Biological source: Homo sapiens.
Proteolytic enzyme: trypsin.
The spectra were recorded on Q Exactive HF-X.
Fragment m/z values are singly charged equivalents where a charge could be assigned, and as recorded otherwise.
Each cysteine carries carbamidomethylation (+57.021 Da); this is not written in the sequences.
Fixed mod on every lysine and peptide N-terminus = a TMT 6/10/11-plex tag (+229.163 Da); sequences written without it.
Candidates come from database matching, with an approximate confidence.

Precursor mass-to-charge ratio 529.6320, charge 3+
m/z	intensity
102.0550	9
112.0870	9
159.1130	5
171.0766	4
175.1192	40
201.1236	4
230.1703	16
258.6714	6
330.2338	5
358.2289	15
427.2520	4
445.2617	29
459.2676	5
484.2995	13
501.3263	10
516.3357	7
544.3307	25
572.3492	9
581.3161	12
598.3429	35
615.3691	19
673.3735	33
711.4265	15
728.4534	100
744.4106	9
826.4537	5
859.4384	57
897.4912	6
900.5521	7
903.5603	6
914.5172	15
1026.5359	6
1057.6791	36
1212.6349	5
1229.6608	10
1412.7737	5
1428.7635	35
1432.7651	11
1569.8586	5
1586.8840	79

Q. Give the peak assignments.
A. 175.1192: y1; 501.3263: y4; 615.3691: y5; 728.4534: y6; 914.5172: y8; 1229.6608: y11; 358.2289: b1; 445.2617: b2; 544.3307: b3; 673.3735: b4; 744.4106: b5; 859.4384: b6; 1412.7737: b11; 484.2995: y4-NH3; 598.3429: y5-NH3; 711.4265: y6-NH3; 826.4537: y7-NH3; 897.4912: y8-NH3; 1026.5359: y9-NH3; 1212.6349: y11-NH3; 427.2520: b2-H2O; 330.2338: a1; 516.3357: a3; 1586.8840: parent; 102.0550: immonium E; 112.0870: immonium R-NH3; 230.1703: cleaved tag

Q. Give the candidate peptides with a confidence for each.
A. QSVEADINGLRR
Confidence in the match: 99%

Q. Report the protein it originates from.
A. Keratin, type I cytoskeletal 27 (KRT27, Q7Z3Y8), residues 185 to 196; it is shared, with other genes numbering 2.